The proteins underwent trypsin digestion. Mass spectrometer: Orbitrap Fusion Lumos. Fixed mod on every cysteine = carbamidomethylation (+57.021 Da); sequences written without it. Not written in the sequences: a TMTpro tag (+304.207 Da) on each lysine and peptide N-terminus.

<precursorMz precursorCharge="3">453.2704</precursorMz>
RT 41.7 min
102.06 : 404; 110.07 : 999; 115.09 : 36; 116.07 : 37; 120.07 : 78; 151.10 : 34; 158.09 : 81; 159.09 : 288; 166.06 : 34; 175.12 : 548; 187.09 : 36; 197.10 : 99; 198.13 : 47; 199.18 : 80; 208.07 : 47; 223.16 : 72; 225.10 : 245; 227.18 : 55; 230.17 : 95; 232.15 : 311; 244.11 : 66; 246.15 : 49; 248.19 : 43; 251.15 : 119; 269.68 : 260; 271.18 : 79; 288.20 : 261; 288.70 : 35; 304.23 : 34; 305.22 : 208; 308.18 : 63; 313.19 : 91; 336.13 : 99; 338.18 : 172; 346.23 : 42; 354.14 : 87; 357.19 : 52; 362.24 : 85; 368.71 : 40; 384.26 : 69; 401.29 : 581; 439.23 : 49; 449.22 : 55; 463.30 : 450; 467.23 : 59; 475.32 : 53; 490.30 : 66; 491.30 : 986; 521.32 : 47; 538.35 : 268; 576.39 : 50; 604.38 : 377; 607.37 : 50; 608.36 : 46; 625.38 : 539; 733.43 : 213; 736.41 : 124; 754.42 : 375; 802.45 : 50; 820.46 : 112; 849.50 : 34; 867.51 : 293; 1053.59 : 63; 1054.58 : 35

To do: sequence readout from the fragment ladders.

The precursor at m/z 453.2704, charge 3+, has a neutral mass of 1356.789 Da.

The y ladder begins at 19.018 (water plus a proton) and is read from the C-terminus:
y1 175.12: +156.10 = R
y2 288.20: +113.08 = L/I
y3 401.29: +113.09 = L/I
y4 538.35: +137.06 = H
y5 625.38: +87.03 = S
y6 754.42: +129.04 = E
y7 867.51: +113.09 = L/I
Interval from the last y ion to the full peptide (MH+): 490.29 = W with the terminal +304.21

With a proton (1.007) as the starting point, the b ladder from the N-terminus reads:
b1 491.30: +490.29 = W with the terminal +304.21
b2 604.38: +113.08 = L/I
b3 733.43: +129.05 = E
b4 820.46: +87.03 = S

The sequence assigned to this spectrum is WLESHLLR, and its computed mass is 1356.784 Da. The steps do not tell L from I, so the letters chosen there are not shown by the ladders.

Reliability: firm, 99%
Fragment annotation: 175.12 y1, 288.20 y2, 401.29 y3, 538.35 y4, 269.68 y4++, 625.38 y5, 313.19 y5++, 754.42 y6, 867.51 y7, 491.30 b1, 604.38 b2, 733.43 b3, 820.46 b4, 158.09 y1-NH3, 271.18 y2-NH3, 384.26 y3-NH3, 521.32 y4-NH3, 607.37 y5-H2O, 608.36 y5-NH3, 736.41 y6-H2O, 368.71 y6-H2O++, 849.50 y7-H2O, 802.45 b4-H2O, 463.30 a1, 576.39 a2, 197.10 int SH-CO, 199.18 int LL-CO, 223.16 int HL-CO, 225.10 int SH, 227.18 int LL, 251.15 int HL, 336.13 int ESH-H2O, 338.18 int SHL, 354.14 int ESH, 467.23 int LESH, 102.06 imm. E, 110.07 imm. H, 159.09 imm. W, 305.22 tag ion